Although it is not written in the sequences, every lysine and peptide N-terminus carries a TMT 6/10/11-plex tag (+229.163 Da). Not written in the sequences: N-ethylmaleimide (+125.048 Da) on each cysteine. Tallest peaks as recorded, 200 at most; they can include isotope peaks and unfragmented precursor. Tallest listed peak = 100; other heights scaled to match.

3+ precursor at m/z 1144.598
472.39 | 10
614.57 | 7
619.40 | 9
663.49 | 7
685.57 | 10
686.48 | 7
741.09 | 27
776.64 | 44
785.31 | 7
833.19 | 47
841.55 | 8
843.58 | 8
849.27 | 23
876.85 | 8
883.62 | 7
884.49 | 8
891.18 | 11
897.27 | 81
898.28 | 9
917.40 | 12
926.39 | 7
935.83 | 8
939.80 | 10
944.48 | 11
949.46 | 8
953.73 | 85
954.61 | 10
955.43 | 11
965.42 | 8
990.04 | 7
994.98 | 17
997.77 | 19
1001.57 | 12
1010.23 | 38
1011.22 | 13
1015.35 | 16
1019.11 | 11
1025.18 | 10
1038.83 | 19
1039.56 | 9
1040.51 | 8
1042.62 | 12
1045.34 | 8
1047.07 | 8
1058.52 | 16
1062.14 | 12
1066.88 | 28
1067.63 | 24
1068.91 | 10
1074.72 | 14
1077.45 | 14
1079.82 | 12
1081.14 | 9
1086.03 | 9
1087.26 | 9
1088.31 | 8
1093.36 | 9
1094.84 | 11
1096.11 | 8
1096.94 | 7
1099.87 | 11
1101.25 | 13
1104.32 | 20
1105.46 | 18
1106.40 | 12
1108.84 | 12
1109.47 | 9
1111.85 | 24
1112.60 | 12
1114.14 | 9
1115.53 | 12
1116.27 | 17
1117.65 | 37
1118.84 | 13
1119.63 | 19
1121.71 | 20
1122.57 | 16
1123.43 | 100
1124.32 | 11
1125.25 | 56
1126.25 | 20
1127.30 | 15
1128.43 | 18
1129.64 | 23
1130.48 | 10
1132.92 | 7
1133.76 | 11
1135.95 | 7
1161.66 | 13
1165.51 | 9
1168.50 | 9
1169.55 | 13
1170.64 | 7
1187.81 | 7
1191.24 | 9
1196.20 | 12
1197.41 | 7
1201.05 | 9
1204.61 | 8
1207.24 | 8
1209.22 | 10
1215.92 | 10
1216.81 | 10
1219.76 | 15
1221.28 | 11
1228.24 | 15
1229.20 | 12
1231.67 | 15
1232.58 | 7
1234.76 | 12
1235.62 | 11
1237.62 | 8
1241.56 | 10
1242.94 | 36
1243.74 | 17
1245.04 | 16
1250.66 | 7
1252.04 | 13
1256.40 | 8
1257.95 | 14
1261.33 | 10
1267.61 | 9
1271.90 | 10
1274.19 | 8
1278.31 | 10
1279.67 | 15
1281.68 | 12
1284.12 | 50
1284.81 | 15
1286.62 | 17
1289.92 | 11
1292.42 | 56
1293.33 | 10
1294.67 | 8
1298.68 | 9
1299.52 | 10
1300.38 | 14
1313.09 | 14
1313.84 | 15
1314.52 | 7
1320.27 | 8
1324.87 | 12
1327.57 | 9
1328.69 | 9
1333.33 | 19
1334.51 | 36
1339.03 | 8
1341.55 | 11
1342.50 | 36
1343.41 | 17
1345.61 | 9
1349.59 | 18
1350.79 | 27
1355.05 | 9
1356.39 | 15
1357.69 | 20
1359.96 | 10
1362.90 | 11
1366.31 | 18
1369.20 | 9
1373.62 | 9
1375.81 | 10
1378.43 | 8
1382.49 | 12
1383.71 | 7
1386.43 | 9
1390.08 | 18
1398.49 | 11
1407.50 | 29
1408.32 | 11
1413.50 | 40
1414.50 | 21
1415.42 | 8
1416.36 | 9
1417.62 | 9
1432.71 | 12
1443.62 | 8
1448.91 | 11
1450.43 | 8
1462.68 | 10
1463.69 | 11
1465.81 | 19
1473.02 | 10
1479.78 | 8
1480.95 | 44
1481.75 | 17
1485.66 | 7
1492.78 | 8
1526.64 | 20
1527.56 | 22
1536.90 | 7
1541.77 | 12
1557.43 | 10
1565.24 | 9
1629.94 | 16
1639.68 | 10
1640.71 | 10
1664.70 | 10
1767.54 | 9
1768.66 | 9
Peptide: LAASEAATAISHQAIQILGGMGYVTEM(ox)PAER
Est. probability: 90%
Alternatives: LAASEAATAISHQAIQILGGM(ox)GYVTEMPAER - 5%
Too few site-determining ions to place the modification firmly.
Calculated monoisotopic mass: 3430.7428 Da; Bond coverage: 17 of 30; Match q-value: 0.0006; Source protein: Short-chain specific acyl-CoA dehydrogenase, mitochondrial (Acads, Q07417); Residues: 350-380; Taxon: Mus musculus; Order not shown by the fragments: L1-E5, I10-A14, G22-Y23, P28-R31
Annotation (best match):
472.39 y4
619.40 y5
849.27 y7
1168.50 y10
1299.52 y11
1413.50 y13
1526.64 y14
1639.68 y15
884.49 y16²⁺
1209.22 y22²⁺
1366.31 y26²⁺
843.58 b7
944.48 b8
776.64 b14²⁺
833.19 b15²⁺
897.27 b16²⁺
953.73 b17²⁺
1010.23 b18²⁺
1038.83 b19²⁺
1132.92 b21²⁺
1242.94 b23²⁺
1292.42 b24²⁺
1342.50 b25²⁺
1407.50 b26²⁺
926.39 b8-H2O
1480.95 b27²⁺ or b13
1414.50 y13+i
1527.56 y14+i
1640.71 y15+i

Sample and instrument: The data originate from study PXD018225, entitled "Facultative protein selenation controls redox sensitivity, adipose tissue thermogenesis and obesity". The specimen is from Mus musculus. Digestion was done with trypsin. MS instrument: LTQ Orbitrap Velos | fragmentation: CID. Fragment masses are of low resolution, good to about 0.5 m/z.